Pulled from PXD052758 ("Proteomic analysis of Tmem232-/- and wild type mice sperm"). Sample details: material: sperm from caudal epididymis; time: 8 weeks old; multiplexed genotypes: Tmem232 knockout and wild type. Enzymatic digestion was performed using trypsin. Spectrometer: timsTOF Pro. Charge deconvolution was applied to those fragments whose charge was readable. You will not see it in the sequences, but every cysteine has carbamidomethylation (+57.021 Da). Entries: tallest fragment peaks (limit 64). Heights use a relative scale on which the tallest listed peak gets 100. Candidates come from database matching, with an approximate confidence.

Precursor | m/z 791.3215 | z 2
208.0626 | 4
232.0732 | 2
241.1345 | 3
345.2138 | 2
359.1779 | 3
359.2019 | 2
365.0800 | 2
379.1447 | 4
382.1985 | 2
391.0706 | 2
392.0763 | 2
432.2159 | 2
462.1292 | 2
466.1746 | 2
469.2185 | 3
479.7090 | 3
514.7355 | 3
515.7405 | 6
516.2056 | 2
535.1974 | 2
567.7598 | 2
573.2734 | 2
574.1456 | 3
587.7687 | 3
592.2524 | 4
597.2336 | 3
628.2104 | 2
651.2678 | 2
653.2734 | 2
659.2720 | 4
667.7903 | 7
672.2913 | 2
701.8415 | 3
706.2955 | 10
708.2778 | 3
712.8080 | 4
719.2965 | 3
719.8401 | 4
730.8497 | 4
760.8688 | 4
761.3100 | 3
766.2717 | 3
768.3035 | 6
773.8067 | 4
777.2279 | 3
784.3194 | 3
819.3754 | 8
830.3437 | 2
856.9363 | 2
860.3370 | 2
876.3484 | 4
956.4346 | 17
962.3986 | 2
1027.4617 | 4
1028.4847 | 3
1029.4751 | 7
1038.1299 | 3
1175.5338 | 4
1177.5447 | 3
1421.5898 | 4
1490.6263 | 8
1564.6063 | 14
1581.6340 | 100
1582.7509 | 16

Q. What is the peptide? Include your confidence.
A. CSCFAHLNCQER
P(correct): 0.99

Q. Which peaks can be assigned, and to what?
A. 1581.6340 is precursor; 956.4346 is y7; 706.2955 is y5; 819.3754 is y6; 667.7903 is y10++; 1421.5898 is y11; 876.3484 is b7; 592.2524 is y4; 659.2720 is y10-NH3++; 1027.4617 is y8; 587.7687 is y9++; 432.2159 is y3

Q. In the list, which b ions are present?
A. b7.

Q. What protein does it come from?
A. Hyaluronidase-5 (Hyal5, Q812F3), residues 435 to 446.

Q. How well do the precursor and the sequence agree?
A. That is an error of +0.1 ppm, since the calculated m/z is 791.3214.

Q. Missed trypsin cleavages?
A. There are none.